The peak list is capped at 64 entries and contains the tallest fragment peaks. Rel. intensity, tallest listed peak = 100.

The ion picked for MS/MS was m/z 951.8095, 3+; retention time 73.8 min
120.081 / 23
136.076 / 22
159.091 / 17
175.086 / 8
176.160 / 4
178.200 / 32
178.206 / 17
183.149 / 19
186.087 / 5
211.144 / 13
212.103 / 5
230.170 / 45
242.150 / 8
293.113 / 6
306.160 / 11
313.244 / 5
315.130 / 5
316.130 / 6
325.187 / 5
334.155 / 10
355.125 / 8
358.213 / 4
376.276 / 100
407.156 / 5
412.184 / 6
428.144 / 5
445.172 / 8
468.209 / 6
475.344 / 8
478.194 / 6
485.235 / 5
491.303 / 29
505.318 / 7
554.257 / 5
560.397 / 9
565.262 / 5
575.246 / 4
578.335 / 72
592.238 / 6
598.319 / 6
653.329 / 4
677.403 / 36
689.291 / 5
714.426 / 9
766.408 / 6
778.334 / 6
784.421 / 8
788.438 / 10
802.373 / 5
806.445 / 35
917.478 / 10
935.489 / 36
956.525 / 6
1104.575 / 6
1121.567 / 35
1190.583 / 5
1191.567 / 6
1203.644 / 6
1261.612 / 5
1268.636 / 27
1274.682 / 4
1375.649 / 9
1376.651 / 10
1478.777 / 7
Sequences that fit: {"LQGDALSVGGYEANPIFWEEVSDK[TMT6plex]": "99%"}
Modifications: a TMT 6/10/11-plex tag on K24 | Elemental formula: C126[13C]4H194N29[15N]O42 | Precursor error: -0.2 ppm | Intensity explained: 80% | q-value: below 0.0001 | Protein: Sarcosine dehydrogenase, mitochondrial (Sardh, Q99LB7) | Position in protein: 322-345 | Taxon: Mus musculus | Observed mass: 2852.407 Da | Order not fixed by the main ion series: L1-Q2, G3-A5, S7-V8, G9-A13, P15-I16
Marked peaks: [(120.081, "imm. F"), (136.076, "imm. Y"), (159.091, "imm. W"), (183.149, "internal PI-CO"), (186.087, "internal QG"), (211.144, "internal PI"), (212.103, "internal NP"), (230.170, "tag ion"), (242.150, "b2+"), (293.113, "internal YE"), (306.160, "internal FW-CO"), (315.130, "internal EAN"), (316.130, "internal WE"), (325.187, "internal NPI"), (334.155, "internal FW"), (358.213, "internal PIF"), (376.276, "y1+"), (407.156, "internal GGYE"), (412.184, "internal EANP"), (445.172, "internal WEE"), (468.209, "b5-NH3+"), (478.194, "internal YEAN"), (485.235, "b5+"), (491.303, "y2+"), (578.335, "y3+"), (592.238, "internal FWEE"), (598.319, "b6+"), (677.403, "y4+"), (766.408, "b8-H2O+"), (784.421, "b8+"), (788.438, "y5-H2O+"), (802.373, "internal PIFWEE"), (806.445, "y5+"), (917.478, "y6-H2O+"), (935.489, "y6+"), (1121.567, "y7+"), (1261.612, "b13+"), (1268.636, "y8+"), (1375.649, "b14+"), (1376.651, "b14+ 13C"), (1478.777, "y10+")]

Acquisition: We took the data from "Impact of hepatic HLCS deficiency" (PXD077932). The analysed material came from Mus musculus. Experimental condition: run type: fraction series; material: liver; genotype: Hlcs floxed; time: 24 h fasted; tmt mix: eGFP-injected control and iCre-injected Hlcs liver knockout; fraction: 17. The digestion used trypsin. The instrument in this experiment was Orbitrap Fusion Lumos; ions were fragmented by HCD.